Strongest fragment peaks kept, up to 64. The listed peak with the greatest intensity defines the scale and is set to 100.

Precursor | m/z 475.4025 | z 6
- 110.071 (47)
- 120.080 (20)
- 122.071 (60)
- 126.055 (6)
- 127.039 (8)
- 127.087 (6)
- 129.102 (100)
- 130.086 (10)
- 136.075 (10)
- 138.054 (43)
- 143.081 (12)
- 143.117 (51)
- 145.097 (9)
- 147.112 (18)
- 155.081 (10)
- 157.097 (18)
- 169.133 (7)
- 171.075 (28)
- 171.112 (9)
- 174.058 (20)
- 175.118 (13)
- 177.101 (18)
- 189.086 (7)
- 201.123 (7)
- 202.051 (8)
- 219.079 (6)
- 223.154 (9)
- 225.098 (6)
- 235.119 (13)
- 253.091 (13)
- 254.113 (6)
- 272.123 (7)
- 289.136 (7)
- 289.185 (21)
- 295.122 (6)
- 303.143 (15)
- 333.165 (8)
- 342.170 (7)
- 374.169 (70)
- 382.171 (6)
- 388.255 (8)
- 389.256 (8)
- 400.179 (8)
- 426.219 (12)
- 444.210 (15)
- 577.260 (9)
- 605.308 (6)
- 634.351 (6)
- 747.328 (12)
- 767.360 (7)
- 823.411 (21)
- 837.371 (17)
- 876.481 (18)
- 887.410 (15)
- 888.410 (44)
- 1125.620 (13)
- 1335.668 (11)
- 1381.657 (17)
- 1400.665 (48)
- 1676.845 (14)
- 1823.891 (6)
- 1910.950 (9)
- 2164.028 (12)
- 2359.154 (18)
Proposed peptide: GVAM(ox)NPVDHPHGGGNHQHIGK(cam)ASTISR (very low, 35%) / other (medium, 65%)
Neutral mass: 2846.371 Da
Ions assigned: 129.10 a2 | 110.07 immonium H | 157.10 b2 | 876.48 y8 | 2359.15 y22 | 1676.85 y16 | 175.12 y1 | 577.26 b11-H2O 2+ | 1910.95 y18 | 634.35 y6 | 605.31 y17 3+

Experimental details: The specimen is from Saccharomycopsis capsularis. Enzymatic digestion was performed using trypsin. Acquisition instrument: Q Exactive. Charge deconvolution was applied to those fragments whose charge was readable.